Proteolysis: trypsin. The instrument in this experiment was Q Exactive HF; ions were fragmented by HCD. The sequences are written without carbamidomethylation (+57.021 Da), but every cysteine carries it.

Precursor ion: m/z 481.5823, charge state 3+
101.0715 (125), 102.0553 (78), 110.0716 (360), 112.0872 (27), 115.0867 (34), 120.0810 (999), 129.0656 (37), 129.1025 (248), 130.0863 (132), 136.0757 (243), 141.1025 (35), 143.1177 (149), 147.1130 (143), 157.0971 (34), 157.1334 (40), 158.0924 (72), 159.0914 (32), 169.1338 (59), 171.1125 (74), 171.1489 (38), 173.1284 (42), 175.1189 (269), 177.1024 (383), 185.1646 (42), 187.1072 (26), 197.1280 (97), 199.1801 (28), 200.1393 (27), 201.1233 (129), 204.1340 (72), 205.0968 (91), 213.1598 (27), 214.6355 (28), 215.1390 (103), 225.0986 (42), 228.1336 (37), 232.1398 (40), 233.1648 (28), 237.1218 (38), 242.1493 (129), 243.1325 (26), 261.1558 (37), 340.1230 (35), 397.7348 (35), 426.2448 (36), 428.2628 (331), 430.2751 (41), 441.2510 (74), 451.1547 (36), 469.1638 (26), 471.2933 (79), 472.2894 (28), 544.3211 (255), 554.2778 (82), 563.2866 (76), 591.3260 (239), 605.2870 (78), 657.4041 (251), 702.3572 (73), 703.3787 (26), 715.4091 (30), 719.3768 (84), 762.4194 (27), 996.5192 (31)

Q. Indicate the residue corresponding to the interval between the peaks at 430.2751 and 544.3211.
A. A residue mass of 114.0429, that of asparagine (N), matches the observed gap of 114.0460.

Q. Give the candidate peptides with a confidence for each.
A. GFIEDSHLNIAAR (confidence 0.99)

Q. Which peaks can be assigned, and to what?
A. 102.0553 -> imm E; 110.0716 -> imm H; 112.0872 -> imm R-NH3; 120.0810 -> imm F; 158.0924 -> y1-NH3; 175.1189 -> y1; 177.1024 -> a2; 200.1393 -> internal-LN-CO; 205.0968 -> b2; 215.1390 -> internal-IE-CO; 225.0986 -> internal-SH; 228.1336 -> internal-LN; 243.1325 -> internal-IE; 340.1230 -> internal-DSH; 397.7348 -> y7++; 430.2751 -> y4; 441.2510 -> y8++; 469.1638 -> internal-EDSH; 544.3211 -> y5; 554.2778 -> y10-H2O++; 563.2866 -> y10++; 657.4041 -> y6; 996.5192 -> y9

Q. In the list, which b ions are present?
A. b2.

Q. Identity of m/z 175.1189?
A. m/z 175.1189 is y1: the last residue (R), charge 1+.